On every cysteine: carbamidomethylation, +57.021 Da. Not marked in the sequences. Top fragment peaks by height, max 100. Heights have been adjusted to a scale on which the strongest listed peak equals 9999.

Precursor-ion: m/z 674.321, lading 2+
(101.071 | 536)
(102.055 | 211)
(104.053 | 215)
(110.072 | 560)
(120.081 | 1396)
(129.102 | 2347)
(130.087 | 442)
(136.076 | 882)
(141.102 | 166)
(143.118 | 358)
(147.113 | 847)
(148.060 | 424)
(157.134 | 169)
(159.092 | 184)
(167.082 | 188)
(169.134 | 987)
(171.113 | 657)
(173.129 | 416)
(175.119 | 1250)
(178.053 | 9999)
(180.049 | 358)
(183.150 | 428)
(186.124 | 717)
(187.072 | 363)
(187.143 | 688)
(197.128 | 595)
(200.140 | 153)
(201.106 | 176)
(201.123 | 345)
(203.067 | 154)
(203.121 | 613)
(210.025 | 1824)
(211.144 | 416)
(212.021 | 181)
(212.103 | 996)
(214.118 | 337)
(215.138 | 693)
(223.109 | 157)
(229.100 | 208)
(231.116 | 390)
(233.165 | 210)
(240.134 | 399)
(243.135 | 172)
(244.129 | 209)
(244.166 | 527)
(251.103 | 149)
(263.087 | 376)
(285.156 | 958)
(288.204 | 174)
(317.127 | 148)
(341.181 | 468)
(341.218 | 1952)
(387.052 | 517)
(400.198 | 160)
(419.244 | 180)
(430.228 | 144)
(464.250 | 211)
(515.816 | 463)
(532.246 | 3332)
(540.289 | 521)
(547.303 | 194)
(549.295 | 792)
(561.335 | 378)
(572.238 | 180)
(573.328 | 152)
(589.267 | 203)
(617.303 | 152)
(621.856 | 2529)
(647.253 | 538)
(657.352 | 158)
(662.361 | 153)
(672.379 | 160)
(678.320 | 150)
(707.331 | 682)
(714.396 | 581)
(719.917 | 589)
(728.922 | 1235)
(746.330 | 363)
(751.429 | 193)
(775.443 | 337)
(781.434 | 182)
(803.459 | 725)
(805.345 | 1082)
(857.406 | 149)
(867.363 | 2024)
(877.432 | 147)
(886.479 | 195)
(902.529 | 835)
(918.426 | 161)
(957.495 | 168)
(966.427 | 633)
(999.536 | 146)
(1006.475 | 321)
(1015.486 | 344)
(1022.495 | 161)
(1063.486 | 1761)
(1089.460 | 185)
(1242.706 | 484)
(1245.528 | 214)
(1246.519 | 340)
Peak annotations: 175.12 is y1 +R; 288.20 is y2 +L; 419.24 is y3 +M; 547.30 is y4 +Q; 707.33 is y5 +C; 867.36 is y6 +C; 966.43 is y7 +V; 1063.49 is y8 +P; 532.25 is y8^2+; 589.27 is y9^2+ +N; 171.11 is b2 +LG; 285.16 is b3 +N; 464.25 is b5-NH3; 143.12 is a2; 101.07 is immonium Q; 104.05 is immonium M
Best match: LGNPVCCQMLR
Estimated confidence: firm
Competing matches: none
Chemical formula: C54H94N18O16S3; Share of listed intensity explained: 21%; Source protein: PEP5/VPS11 N-terminal domain-containing protein (NEMVEDRAFT_v1g208259, A7S846); Residues: 157-167; Precursor neutral mass: 1346.627 Da; Residues whose order the peaks leave open: L1-G2

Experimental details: Source organism: Nematostella vectensis. Protease used: trypsin. Note that the data were acquired on Q Exactive with HCD fragmentation.